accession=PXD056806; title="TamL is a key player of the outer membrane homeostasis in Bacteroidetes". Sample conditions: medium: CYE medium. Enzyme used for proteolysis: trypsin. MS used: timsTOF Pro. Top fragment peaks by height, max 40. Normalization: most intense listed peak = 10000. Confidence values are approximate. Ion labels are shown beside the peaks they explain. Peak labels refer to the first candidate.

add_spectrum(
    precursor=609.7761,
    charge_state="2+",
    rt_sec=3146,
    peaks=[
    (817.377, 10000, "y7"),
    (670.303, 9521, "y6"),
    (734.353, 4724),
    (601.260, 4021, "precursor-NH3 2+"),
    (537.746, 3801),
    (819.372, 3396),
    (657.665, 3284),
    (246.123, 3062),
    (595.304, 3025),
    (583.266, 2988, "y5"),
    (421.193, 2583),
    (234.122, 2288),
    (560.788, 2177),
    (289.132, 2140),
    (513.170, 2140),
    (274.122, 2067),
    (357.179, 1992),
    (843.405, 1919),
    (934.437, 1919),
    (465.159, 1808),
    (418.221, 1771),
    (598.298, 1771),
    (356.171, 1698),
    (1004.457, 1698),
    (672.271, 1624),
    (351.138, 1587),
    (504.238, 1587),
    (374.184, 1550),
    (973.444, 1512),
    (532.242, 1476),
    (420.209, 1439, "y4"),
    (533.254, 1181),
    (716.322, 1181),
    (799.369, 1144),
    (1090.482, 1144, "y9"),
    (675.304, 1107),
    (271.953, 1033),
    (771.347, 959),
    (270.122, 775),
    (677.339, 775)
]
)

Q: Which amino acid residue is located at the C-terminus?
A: Lysine (K)

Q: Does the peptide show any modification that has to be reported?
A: No, none.

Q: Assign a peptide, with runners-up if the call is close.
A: AGSWFSYGDTK
Confidence in the match: near certain
Alternative assignments: nothing close